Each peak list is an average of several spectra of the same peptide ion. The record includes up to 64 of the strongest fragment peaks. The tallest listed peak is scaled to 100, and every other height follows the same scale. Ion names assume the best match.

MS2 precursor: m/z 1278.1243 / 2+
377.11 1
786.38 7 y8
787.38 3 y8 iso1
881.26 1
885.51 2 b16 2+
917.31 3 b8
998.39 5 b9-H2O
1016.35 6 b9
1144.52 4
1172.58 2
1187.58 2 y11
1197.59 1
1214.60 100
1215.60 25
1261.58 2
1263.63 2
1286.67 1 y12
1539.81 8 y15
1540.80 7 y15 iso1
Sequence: EGHVDYDTVPGVVYTHPEVASVGK (90%)
Chemical formula: C114H171N29O38
Calculated mass: 2554.2340 Da
Matched intensity: 24%
Backbone bonds with an ion: 5 of 23
Residues whose order the peaks leave open: E1-T8, P10-V12, Y14-H16, P17-K24

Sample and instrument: Species sampled: Zea mays. Fragmentation method: HCD. The fragment scans are low resolution (about ±0.5 m/z).